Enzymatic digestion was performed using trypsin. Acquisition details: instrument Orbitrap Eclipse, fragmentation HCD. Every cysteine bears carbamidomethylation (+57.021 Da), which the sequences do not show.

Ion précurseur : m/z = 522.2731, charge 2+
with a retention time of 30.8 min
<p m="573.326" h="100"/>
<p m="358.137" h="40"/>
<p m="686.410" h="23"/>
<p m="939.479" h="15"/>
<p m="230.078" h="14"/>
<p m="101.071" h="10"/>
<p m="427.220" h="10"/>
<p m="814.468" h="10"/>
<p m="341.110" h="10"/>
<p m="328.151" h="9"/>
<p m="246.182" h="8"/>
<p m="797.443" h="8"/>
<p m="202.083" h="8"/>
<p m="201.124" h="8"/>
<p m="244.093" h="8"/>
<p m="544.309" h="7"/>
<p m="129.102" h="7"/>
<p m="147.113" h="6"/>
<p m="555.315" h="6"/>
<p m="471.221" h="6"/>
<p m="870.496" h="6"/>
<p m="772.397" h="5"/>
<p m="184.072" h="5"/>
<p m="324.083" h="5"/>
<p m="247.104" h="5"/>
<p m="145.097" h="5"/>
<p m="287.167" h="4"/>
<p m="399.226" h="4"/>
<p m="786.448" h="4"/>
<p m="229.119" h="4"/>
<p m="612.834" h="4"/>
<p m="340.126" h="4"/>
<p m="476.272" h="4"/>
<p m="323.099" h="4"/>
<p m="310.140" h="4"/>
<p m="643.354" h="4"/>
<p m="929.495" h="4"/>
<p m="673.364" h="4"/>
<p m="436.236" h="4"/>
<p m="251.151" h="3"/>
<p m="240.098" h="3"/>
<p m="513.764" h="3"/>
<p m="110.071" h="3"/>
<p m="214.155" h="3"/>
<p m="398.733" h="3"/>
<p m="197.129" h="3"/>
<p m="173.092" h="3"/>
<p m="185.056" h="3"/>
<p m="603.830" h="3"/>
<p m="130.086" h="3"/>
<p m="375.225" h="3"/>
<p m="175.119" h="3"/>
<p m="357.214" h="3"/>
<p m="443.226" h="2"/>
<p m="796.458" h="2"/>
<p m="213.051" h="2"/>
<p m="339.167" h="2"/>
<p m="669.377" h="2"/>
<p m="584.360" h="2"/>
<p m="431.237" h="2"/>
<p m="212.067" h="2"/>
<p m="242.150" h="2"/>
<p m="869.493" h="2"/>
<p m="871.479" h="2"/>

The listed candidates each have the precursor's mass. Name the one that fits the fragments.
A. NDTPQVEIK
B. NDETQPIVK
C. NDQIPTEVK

Answer: C
Per candidate, the matched b and y ions number 5 for A, 5 for B and 12 for C.

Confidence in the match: 99%
Interpreted peaks:
y1 +K	147.113
y2 +V	246.182
y3 +E	375.225
y4 +T	476.272
y5 +P	573.326
y5^2	287.167
y6 +I	686.410
y7 +Q	814.468
y8 +D	929.495
b2 +ND	230.078
b3 +Q	358.137
b4 +I	471.221
y1-H2O	129.102
y1-NH3	130.086
y3-H2O	357.214
y5-H2O	555.315
y6-NH3	669.377
y7-H2O	796.458
y7-NH3	797.443
y7-H2O^2	398.733
y7-NH3^2	399.226
b2-H2O	212.067
b2-NH3	213.051
b3-H2O	340.126
b3-NH3	341.110
a2	202.083
a4	443.226
prec-NH3^2	513.764
int. EV-CO	201.124
int. QI-CO	214.155
int. EV	229.119
int. QI	242.150
int. DQ	244.093
int. PTE-H2O	310.140
int. PTE	328.151
int. PTEV	427.220
Q immonium	101.071